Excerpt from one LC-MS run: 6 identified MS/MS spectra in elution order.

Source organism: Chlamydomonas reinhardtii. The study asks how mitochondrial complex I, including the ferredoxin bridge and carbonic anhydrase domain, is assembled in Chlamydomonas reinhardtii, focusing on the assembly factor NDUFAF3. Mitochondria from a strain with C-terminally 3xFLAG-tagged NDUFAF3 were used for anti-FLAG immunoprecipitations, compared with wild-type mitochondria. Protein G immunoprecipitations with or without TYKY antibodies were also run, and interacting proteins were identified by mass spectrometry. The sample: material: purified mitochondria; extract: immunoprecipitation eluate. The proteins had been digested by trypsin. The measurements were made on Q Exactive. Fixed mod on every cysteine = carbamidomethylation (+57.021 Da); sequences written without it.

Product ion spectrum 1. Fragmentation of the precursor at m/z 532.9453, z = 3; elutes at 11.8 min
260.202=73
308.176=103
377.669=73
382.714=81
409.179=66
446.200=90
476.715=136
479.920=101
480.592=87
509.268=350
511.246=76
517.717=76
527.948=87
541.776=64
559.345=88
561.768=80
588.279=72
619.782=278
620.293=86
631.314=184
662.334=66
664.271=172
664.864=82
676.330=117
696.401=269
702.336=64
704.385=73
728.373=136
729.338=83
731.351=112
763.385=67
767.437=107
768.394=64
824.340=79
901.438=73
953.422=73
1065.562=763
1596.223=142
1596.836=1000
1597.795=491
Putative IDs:
1. AAEKEAETAHAELVK (0.99)
Modified residues: none
Precursor error: -0.9 ppm
Bonds covered: 7 of 14
Order not fixed by the main ion series: A2-E7, A11-E12, V14-K15
Peak assignments:
| m/z | ion |
|---|---|
| 559.345 | y_5 |
| 696.401 | y_6 |
| 767.437 | y_7 |
| 763.385 | y_14(2+) |
| 509.268 | y_14(3+) |
| 729.338 | b_7 |
| 901.438 | b_9 |
| 619.782 | b_12(2+) |
| 676.330 | b_13(2+) |
| 511.246 | b_5-H2O |

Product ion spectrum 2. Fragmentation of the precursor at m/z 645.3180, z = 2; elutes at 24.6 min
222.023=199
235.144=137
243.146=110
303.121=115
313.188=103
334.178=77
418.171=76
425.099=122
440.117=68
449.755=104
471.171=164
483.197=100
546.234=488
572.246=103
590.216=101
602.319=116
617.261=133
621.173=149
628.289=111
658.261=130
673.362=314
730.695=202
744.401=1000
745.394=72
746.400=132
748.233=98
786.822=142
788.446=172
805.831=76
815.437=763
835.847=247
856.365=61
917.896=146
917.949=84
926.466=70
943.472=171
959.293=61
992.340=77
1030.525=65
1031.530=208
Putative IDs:
1. GAMSQAAADAALGR (0.90)
Modified residues: none
Precursor error: +1.6 ppm
Bonds covered: 5 of 13
Order not fixed by the main ion series: G1-M3, S4-Q5, D9-R14
Peak assignments:
| m/z | ion |
|---|---|
| 602.319 | y_6 |
| 673.362 | y_7 |
| 744.401 | y_8 |
| 815.437 | y_9 |
| 1030.525 | y_11 |
| 546.234 | b_6 |
| 926.466 | y_10-NH3 |
| 856.365 | b_10-H2O |
| 313.188 | int. AALG |

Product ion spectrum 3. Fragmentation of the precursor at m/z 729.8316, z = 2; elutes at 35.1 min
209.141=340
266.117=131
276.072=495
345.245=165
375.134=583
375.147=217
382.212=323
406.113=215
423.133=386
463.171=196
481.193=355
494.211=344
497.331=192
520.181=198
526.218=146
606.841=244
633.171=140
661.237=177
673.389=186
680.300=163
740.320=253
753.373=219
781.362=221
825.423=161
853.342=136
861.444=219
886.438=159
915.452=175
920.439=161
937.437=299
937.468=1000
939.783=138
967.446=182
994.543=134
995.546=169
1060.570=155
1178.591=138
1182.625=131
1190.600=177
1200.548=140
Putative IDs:
1. VCDFPSYDTINK (0.90)
Modified residues: only the fixed ones
Precursor error: -0.7 ppm
Bonds covered: 4 of 11
Order not fixed by the main ion series: C2-D3, P5-S6, Y7-K12
Peak assignments:
| m/z | ion |
|---|---|
| 753.373 | y_6 |
| 937.468 | y_8 |
| 680.300 | y_11(2+) |
| 375.134 | b_3 |
| 920.439 | y_8-NH3 |
| 423.133 | int. CDF |

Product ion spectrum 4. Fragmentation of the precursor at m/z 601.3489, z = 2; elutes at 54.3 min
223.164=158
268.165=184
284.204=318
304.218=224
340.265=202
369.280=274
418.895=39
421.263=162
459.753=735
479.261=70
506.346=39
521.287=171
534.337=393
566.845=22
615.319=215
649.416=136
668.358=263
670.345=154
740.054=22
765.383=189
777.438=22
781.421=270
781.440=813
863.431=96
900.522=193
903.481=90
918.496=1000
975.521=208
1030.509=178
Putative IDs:
1. ALVHIFFAQR (0.90)
Modified residues: none
Precursor error: +5.4 ppm
Bonds covered: 4 of 9
Order not fixed by the main ion series: A1-V3, F7-R10
Peak assignments:
| m/z | ion |
|---|---|
| 521.287 | y_4 |
| 668.358 | y_5 |
| 781.440 | y_6 |
| 918.496 | y_7 |
| 459.753 | y_7(2+) |
| 284.204 | b_3 |
| 421.263 | b_4 |
| 534.337 | b_5 |
| 506.346 | a_5 |

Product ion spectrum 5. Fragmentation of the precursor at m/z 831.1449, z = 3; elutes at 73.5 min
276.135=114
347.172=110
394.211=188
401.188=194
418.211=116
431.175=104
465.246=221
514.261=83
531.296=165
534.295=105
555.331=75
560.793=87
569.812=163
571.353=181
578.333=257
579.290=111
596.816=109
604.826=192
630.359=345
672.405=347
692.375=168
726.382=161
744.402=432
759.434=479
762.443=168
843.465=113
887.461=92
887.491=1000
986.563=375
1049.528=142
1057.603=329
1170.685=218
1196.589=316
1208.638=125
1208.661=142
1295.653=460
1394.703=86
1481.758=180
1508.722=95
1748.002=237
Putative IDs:
1. QFAAIVNPPQAAILAVGASTPTVVR (0.99)
Modified residues: none
Precursor error: +6.8 ppm
Bonds covered: 14 of 24
Order not fixed by the main ion series: Q1-F2, P8-A12, G17-A18, P21-R25
Peak assignments:
| m/z | ion |
|---|---|
| 571.353 | y_5 |
| 672.405 | y_6 |
| 759.434 | y_7 |
| 887.491 | y_9 |
| 986.563 | y_10 |
| 1057.603 | y_11 |
| 1170.685 | y_12 |
| 1748.002 | y_18 |
| 276.135 | b_2 |
| 347.172 | b_3 |
| 418.211 | b_4 |
| 531.296 | b_5 |
| 630.359 | b_6 |
| 744.402 | b_7 |
| 1208.638 | b_12 |
| 401.188 | b_4-NH3 |
| 514.261 | b_5-NH3 |
| 726.382 | b_7-H2O |
| 1049.528 | b_10-NH3 |
| 394.211 | int. PPQA |
| 465.246 | int. PPQAA |
| 578.333 | int. PPQAAI |

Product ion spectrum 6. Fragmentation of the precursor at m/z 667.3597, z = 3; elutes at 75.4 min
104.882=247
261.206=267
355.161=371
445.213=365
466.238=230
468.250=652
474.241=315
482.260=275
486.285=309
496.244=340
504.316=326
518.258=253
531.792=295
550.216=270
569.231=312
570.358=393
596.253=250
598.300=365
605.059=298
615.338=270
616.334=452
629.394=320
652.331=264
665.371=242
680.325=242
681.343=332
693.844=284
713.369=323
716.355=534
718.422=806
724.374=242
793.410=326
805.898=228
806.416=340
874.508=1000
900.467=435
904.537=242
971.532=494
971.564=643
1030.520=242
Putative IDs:
1. ELGDISTLAEPGVVDMLIK (0.90)
Modified residues: none
Precursor error: +1.3 ppm
Bonds covered: 6 of 18
Order not fixed by the main ion series: E1-T7, L8-A9, G12-V13, V14-D15, M16-K19
Peak assignments:
| m/z | ion |
|---|---|
| 504.316 | y_4 |
| 718.422 | y_6 |
| 874.508 | y_8 |
| 971.564 | y_9 |
| 486.285 | y_9(2+) |
| 716.355 | b_7 |
| 900.467 | b_9 |
| 355.161 | int. AEPG |
| 445.213 | int. VVDM |
| 468.250 | int. PGVVD |